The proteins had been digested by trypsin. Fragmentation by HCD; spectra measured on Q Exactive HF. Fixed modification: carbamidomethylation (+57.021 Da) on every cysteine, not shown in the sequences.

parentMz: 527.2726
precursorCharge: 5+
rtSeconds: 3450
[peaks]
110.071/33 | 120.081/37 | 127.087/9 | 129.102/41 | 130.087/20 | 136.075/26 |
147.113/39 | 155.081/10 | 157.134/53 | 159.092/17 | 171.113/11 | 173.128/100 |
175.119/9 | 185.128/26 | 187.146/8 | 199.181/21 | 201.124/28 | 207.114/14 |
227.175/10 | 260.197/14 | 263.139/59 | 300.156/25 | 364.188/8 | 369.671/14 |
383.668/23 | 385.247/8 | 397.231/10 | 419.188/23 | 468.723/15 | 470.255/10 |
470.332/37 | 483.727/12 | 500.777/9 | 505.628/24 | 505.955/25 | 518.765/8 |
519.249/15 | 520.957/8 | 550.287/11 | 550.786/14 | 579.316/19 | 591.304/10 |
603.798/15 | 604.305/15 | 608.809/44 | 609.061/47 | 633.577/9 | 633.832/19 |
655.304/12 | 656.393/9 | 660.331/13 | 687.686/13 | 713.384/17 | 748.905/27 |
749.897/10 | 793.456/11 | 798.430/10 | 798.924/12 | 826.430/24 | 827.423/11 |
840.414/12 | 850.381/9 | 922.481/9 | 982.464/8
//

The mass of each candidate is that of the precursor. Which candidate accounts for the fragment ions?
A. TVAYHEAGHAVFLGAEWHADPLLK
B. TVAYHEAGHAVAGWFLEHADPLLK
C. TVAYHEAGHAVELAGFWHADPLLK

(B)
Number of matched b and y ions: 13 for A, 16 for B and 13 for C.

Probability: 99%
Fragment ions: y1 = 147.113, y2 = 260.197, y3++ = 187.146, y4 = 470.332, y6 = 656.393, y7 = 793.456, y7++ = 397.231, y8 = 922.481, y12++ = 713.384, y13++ = 748.905, y14++ = 798.430, y19+++ = 687.686, b2 = 201.124, b9++ = 483.727, b10++ = 519.249, b12++ = 604.305, y1-H2O = 129.102, y1-NH3 = 130.087, a2 = 173.128, internal VA = 171.113, internal LL-CO = 199.181, internal LL = 227.175, imm H = 110.071, imm F = 120.081, imm Y = 136.075, imm W = 159.092